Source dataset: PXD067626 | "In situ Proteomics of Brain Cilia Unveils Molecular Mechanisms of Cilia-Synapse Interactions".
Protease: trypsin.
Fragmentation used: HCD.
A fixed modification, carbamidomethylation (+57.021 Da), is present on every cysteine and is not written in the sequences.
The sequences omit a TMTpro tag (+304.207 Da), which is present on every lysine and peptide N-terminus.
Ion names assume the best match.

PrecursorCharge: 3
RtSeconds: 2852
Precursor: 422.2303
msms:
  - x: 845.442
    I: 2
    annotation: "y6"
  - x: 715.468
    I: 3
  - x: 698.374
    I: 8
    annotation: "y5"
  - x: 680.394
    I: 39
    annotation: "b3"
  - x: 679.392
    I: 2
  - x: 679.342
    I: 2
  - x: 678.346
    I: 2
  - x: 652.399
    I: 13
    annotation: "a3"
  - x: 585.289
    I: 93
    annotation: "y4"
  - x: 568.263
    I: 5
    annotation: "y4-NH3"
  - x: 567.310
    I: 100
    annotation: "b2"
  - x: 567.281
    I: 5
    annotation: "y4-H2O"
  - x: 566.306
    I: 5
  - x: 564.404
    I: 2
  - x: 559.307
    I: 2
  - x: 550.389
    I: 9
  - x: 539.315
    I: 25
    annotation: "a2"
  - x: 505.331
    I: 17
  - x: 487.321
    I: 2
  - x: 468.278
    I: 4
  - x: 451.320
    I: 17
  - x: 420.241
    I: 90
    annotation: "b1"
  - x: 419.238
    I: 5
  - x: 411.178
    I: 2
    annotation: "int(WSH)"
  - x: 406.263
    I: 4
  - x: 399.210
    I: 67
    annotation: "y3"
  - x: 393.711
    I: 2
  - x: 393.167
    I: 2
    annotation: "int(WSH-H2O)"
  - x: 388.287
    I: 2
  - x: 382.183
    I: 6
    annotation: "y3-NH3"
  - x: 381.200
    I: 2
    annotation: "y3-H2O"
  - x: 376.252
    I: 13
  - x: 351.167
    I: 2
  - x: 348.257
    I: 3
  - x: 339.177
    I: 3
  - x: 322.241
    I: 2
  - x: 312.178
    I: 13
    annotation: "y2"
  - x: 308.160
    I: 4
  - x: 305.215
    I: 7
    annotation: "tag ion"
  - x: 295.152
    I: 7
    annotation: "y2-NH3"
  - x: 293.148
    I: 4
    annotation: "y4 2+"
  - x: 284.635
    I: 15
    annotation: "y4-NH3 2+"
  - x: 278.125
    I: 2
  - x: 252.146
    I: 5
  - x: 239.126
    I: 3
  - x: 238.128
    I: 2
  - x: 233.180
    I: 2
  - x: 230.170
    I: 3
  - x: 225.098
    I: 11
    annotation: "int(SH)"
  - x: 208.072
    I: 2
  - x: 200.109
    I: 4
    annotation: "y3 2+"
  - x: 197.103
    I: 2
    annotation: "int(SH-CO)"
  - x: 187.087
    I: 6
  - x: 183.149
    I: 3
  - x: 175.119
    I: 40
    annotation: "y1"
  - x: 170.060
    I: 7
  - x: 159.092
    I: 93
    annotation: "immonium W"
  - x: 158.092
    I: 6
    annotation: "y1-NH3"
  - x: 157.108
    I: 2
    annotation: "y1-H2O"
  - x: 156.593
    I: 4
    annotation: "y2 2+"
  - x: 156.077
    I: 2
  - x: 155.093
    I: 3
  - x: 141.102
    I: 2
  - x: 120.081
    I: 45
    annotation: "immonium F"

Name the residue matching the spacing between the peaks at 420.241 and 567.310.
The two peaks differ by 147.069; this matches phenylalanine (F), residue mass 147.068.

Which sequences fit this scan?
1. DFLWSHR - 99%

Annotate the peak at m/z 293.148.
Peak at m/z 293.148, assigned y4 2+: the last 4 residues (WSHR), charge 2+.

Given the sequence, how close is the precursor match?
The calculated m/z equals 422.2301; accordingly, the error equals +0.5 ppm.

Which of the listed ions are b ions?
b1, b2 and b3.

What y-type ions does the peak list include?
y1, y2, y3, y4, y5 and y6.